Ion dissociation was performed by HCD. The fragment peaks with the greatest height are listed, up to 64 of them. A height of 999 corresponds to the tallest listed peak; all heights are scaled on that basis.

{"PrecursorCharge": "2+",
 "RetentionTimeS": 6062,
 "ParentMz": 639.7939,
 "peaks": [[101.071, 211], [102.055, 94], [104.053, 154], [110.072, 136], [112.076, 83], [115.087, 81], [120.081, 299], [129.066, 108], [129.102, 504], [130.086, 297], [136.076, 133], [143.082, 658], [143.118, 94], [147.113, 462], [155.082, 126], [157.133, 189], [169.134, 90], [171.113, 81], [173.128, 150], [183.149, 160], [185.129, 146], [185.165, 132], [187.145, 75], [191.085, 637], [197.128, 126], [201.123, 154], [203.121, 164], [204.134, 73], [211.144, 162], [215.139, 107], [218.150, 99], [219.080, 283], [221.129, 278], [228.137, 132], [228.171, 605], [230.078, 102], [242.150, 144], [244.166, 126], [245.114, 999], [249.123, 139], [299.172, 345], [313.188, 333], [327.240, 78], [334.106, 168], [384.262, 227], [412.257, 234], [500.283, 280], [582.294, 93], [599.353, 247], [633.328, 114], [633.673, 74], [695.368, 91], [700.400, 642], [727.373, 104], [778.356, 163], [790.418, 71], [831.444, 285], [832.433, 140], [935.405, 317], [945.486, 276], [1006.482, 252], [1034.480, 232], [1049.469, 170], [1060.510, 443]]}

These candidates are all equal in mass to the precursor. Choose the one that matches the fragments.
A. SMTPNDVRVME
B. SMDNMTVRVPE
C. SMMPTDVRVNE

Option: B; peptide: SMDNMTVRVPE.

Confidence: very high
Peak labels:
102.055,imm. E
104.053,imm. M
191.085,a2
219.080,b2
245.114,y2
334.106,b3
500.283,y4
599.353,y5
700.400,y6
831.444,y7
935.405,b8
945.486,y8
1006.482,a9
1034.480,b9
1060.510,y9